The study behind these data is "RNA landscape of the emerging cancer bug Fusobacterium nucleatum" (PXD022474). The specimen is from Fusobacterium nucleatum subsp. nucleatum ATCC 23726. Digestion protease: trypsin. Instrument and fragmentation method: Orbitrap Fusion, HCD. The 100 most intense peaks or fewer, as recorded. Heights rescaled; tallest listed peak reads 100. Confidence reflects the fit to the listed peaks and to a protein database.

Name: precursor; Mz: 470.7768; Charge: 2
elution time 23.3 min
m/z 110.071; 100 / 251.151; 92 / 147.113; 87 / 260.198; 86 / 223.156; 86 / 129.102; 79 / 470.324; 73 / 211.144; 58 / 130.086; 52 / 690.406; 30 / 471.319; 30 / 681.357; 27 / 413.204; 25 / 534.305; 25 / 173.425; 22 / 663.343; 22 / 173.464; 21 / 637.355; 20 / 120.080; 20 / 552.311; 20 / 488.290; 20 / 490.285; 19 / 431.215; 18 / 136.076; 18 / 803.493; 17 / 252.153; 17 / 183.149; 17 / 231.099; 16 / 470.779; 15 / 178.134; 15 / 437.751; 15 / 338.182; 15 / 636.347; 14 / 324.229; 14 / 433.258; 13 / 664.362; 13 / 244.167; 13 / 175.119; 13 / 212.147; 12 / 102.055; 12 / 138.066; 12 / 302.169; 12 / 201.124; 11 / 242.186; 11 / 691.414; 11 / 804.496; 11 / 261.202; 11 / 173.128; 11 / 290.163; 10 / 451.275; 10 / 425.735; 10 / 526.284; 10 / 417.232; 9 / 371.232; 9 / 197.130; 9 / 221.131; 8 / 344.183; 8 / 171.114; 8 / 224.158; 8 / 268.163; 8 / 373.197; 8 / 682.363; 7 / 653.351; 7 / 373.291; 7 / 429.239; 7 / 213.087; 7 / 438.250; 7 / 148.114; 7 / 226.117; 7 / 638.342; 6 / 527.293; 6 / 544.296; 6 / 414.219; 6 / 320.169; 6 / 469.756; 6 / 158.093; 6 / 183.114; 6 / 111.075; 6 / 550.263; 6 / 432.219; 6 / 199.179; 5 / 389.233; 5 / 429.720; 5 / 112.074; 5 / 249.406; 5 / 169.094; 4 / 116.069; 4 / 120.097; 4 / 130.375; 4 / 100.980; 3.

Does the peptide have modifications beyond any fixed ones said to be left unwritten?
The answer is no.

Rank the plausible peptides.
- HLSITEIK (very strong, 99%)

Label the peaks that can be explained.
110.071: Imm-H, 251.151: b2, 147.113: y1, 260.198: y2, 223.156: a2, 129.102: y1-H2O, 130.086: y1-NH3, 690.406: y6, 681.357: b6, 534.305: b5-H2O, 663.343: b6-H2O, 552.311: b5, 490.285: y4, 431.215: int(SITE), 803.493: y7, 252.153: b2 isotope, 231.099: int(TE), 470.779: prec²⁺, 338.182: b3, 433.258: b4-H2O, 102.055: Imm-E, 302.169: int(SIT), 201.124: int(LS), 242.186: y2-H2O, 691.414: y6 isotope, 804.496: y7 isotope, 261.202: y2 isotope, 173.128: int(LS-CO), 451.275: b4, 371.232: y3-H2O, 344.183: int(ITE), 224.158: a2 isotope, 682.363: b6 isotope, 213.087: int(TE-H2O), 148.114: y1 isotope, 320.169: b3-H2O, 183.114: int(LS-H2O), 111.075: Imm-H isotope, 432.219: int(SITE) isotope, 389.233: y3